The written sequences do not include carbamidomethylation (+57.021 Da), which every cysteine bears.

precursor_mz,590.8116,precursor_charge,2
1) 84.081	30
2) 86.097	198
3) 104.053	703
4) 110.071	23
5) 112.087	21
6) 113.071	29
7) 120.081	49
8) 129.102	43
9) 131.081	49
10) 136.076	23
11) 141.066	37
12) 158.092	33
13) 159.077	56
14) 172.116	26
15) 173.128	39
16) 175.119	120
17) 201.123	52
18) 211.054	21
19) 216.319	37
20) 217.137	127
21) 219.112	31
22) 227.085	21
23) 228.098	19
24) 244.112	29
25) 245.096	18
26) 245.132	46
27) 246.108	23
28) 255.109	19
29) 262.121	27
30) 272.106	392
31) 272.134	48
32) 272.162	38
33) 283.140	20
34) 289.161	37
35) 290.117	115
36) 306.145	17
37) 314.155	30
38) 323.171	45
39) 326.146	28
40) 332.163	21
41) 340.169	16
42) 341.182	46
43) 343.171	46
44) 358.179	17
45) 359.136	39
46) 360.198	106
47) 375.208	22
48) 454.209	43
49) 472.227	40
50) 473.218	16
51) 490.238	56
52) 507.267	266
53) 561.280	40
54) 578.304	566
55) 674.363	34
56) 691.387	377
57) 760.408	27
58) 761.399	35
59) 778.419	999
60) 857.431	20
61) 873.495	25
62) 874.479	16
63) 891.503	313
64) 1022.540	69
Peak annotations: 86.097: immonium L/I, 104.053: immonium M, 112.087: immonium R-17, 120.081: immonium F, 131.081: a(2), 141.066: b(2)-18, 158.092: y(1)-17, 159.077: b(2), 173.128: internal LS-28, 175.119: y(1), 201.123: internal LS, 217.137: internal ML-28, 219.112: internal AF, 245.132: internal ML, 262.121: a(3), 272.106: b(3)-18, 272.134: y(2)-17, 272.162: internal SIA, 289.161: y(2), 290.117: b(3), 314.155: internal MLS-18, 332.163: internal MLS, 343.171: y(3)-17, 360.198: y(3), 472.227: b(5)-18, 490.238: b(5), 507.267: y(4), 561.280: y(5)-17, 578.304: y(5), 691.387: y(6), 760.408: y(7)-18, 761.399: y(7)-17, 778.419: y(7), 873.495: y(8)-18, 874.479: y(8)-17, 891.503: y(8), 1022.540: y(9)
Candidate: GTMLSIAFANR
Conf.: 99%
Monoisotopic mass: 1179.6070 Da | Precursor error: +1.4 ppm | Explained intensity: 88% | Bonds covered: 9 of 10 | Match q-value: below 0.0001 | Protein's organism: Streptococcus mutans

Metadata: The biological source of the sample is Streptococcus mutans serotype C. Recorded for this sample: material: cytoplasmic membrane; medium: Terleckyj defined medium; genotype: srtA deletion. Protein cleavage by trypsin. The measurements were made on Q Exactive HF.